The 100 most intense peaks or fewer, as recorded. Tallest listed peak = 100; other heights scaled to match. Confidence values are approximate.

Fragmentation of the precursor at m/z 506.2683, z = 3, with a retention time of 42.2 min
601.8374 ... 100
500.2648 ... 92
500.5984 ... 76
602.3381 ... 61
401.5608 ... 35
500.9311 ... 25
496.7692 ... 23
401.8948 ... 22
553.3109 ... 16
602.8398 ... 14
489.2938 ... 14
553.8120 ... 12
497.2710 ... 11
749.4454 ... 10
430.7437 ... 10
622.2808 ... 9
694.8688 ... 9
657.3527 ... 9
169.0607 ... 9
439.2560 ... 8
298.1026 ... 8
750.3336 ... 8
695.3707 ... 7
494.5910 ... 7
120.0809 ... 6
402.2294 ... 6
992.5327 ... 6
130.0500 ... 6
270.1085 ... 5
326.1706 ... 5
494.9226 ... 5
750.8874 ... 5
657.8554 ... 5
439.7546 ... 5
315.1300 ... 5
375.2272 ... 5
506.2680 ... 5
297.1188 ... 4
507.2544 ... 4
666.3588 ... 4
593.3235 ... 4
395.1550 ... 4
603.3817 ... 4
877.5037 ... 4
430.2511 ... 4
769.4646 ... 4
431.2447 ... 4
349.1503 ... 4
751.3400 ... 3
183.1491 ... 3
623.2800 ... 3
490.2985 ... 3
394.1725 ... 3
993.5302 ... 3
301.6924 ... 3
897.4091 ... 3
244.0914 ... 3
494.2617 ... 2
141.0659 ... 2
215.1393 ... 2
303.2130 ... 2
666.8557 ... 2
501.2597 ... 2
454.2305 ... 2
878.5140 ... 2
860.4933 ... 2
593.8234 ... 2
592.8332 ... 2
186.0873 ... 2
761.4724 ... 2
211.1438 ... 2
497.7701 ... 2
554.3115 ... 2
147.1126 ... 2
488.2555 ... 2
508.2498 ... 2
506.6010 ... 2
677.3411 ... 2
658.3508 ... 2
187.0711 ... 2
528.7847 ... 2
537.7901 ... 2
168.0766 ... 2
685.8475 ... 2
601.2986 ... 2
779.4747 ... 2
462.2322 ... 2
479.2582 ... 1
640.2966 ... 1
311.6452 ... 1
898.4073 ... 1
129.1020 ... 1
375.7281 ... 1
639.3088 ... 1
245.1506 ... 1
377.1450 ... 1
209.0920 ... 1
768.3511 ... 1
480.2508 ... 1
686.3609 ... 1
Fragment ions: y1 +K 147.11; y2 +R 303.21; y3 +W 489.29; y3²⁺ 245.15; y4²⁺ +L 301.69; y5 +F 749.45; y5²⁺ 375.23; y6 +Q 877.50; y6²⁺ 439.26; y7 +D 992.53; y7²⁺ 496.77; y8²⁺ +L 553.31; y9²⁺ +P 601.84; y9³⁺ 401.56; y10²⁺ +E 666.36; y11²⁺ +G 694.87; b2 +QG 186.09; b3 +E 315.13; b6 +PLD 640.30; b7 +Q 768.35; b11²⁺ 685.85; y1-H2O 129.10; y6-NH3²⁺ 430.74; y7-NH3²⁺ 488.26; y9-H2O²⁺ 592.83; y9-NH3²⁺ 593.32; y10-H2O²⁺ 657.35; y11-NH3²⁺ 686.36; b2-H2O 168.08; b2-NH3 169.06; b3-H2O 297.12; b3-NH3 298.10; b4-H2O 394.17; b4-NH3 395.16; b6-H2O 622.28; b8-H2O 897.41; prec-H2O³⁺ 500.26; prec³⁺ 506.27; int PL-CO 183.15; int GE 187.07; int PL 211.14; int DQ 244.09; int PLD 326.17; int PLDQ 454.23; int PLDQF 601.30; imm(F) 120.08; y5²⁺ isotope 375.73; y9³⁺ isotope 401.89; y9³⁺ 2nd isotope 402.23; y6-NH3²⁺ isotope 431.24; y6²⁺ isotope 439.75; y3 isotope 490.30; y7²⁺ isotope 497.27; y7²⁺ 2nd isotope 497.77; prec-H2O³⁺ isotope 500.60; prec-H2O³⁺ 2nd isotope 500.93; prec³⁺ isotope 506.60; y8²⁺ isotope 553.81; y8²⁺ 2nd isotope 554.31; y9-NH3²⁺ isotope 593.82; y9²⁺ isotope 602.34; y9²⁺ 2nd isotope 602.84; b6-H2O isotope 623.28; y10-H2O²⁺ isotope 657.86; y10²⁺ isotope 666.86; y11²⁺ isotope 695.37; y6 isotope 878.51; b8-H2O isotope 898.41; y7 isotope 993.53
Hits: {"QGEPLDQFLWRK": "99%"}
Monoisotopic mass: 1515.7834 Da; Mass error: -0.2 ppm; Intensity explained: 89%; Bond coverage: 11 of 11; Order taken from the database: none

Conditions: The sample: run type: standard. For these spectra the fragmentation method was HCD. The sample consists of synthetic peptides.